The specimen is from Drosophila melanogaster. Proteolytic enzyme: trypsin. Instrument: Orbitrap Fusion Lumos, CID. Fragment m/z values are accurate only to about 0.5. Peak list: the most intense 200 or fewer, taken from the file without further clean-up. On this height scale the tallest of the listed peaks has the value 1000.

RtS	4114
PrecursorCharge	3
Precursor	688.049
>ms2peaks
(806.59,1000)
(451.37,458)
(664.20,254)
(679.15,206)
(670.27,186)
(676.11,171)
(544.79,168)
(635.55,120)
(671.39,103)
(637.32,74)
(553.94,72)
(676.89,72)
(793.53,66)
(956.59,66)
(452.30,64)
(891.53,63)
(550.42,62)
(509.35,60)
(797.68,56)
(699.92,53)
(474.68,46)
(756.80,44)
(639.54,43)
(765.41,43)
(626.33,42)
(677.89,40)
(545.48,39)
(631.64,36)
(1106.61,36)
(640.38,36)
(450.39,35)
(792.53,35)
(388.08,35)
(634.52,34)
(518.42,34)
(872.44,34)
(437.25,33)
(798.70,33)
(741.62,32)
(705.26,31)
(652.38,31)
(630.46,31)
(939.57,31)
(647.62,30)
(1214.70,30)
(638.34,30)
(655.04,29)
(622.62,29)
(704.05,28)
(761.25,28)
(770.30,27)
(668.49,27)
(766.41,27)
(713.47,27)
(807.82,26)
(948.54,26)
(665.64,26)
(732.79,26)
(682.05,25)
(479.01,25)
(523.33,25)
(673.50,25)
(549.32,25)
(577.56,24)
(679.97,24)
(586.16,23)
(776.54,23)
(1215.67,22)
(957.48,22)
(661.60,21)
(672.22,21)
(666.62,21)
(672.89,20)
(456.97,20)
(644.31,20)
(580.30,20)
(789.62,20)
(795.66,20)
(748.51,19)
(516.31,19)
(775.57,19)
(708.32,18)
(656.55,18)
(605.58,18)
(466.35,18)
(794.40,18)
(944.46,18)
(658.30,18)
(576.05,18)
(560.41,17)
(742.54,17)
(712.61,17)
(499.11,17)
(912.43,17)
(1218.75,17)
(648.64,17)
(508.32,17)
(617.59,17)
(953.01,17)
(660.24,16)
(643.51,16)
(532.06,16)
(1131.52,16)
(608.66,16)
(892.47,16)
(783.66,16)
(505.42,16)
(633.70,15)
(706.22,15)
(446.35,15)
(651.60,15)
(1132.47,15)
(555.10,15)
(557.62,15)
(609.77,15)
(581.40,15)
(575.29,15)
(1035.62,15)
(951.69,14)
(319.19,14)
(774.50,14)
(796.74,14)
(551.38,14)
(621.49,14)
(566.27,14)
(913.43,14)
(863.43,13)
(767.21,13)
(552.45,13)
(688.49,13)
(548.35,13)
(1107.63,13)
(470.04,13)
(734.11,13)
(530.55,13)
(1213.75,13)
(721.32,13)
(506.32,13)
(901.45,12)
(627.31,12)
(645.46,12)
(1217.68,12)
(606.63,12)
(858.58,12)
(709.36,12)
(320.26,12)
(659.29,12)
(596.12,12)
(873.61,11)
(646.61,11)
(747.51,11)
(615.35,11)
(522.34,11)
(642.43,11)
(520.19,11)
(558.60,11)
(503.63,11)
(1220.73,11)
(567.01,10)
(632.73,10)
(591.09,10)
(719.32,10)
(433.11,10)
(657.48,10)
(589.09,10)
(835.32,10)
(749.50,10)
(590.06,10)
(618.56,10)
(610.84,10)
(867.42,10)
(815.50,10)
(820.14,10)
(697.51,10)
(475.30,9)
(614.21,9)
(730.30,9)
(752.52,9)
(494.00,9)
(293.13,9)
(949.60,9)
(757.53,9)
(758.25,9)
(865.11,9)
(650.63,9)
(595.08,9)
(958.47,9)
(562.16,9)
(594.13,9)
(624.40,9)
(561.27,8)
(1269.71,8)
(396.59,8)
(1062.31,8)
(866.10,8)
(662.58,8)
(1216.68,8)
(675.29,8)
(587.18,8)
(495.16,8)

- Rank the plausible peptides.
  [TMTpro]-SIEASVGSAYENVK[TMTpro] (99%)

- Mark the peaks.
  y(1) = 451.37; y(1) iso1 = 452.30; b(9)-H2O++ = 544.79; y(2) = 550.42; y(2) iso1 = 551.38; b(3) = 634.52; b(10)++ = 635.55; y(10)-H2O++ = 670.27; y(10)++ = 679.15; b(11)++ = 699.92; b(5) = 792.53; y(4) = 793.53; y(4) iso1 = 794.40; b(13)++ = 806.59; b(6) = 891.53; b(6) iso1 = 892.47; y(5)-NH3 = 939.57; b(7) = 948.54; b(7) iso1 = 949.60; y(5) = 956.59; y(5) iso1 = 957.48; b(9) = 1106.61; b(9) iso1 = 1107.63

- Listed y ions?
  y1, y2, y4, y5 and y10.

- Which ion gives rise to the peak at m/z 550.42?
  m/z 550.42 = y(2); the last 2 residues (VK), charge 1+.

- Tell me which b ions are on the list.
  b3, b5, b6, b7, b9, b10, b11 and b13.